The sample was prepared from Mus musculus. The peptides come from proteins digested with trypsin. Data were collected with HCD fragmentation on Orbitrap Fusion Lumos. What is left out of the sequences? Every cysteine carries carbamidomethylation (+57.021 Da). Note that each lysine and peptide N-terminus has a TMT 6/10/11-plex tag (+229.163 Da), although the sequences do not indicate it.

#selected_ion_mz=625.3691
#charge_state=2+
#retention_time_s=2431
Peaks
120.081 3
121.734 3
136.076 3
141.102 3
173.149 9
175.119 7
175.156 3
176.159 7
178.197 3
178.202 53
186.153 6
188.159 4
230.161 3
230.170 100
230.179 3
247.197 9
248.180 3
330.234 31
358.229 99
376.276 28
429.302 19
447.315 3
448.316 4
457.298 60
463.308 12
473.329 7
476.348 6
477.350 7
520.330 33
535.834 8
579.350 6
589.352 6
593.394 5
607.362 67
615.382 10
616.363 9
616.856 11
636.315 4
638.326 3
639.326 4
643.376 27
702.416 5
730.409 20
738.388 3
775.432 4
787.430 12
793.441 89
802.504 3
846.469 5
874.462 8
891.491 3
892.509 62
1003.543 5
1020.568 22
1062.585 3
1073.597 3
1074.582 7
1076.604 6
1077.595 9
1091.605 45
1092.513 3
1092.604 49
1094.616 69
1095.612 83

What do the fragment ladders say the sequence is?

The precursor at m/z 625.3691 with charge 2+ has a neutral mass of 1248.724 Da.

y ladder as read from the C-terminus, with water plus a proton (19.018) as the base:
y1 376.276: +357.258 = K(+229.16)
y2 463.308: +87.032 = S
y3 520.330: +57.022 = G
y4 607.362: +87.032 = S
y5 793.441: +186.079 = W
y6 892.509: +99.068 = V
Beyond the last y ion, up to the whole peptide (MH+): 357.22 = Q with the terminal +229.16

From the N-terminus, the b series, with one proton (1.007) as its origin:
b1 358.229: +357.222 = Q with the terminal +229.16
b2 457.298: +99.069 = V
b3 643.376: +186.078 = W
b4 730.409: +87.033 = S
b5 787.430: +57.021 = G
b6 874.462: +87.032 = S
Mass difference, last b ion to MH+ minus H2O: 357.26 = K(+229.16)

Matched peptide: QVWSGSK. Calculated mass: 1248.723 Da.

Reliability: very high
Matched peaks:
376.276 → y1
463.308 → y2
520.330 → y3
607.362 → y4
793.441 → y5
892.509 → y6
358.229 → b1
457.298 → b2
643.376 → b3
730.409 → b4
787.430 → b5
874.462 → b6
589.352 → y4-H2O
775.432 → y5-H2O
330.234 → a1
429.302 → a2
615.382 → a3
702.416 → a4
846.469 → a6
616.363 → precursor-H2O²⁺
616.856 → precursor-NH3²⁺
230.170 → cleaved tag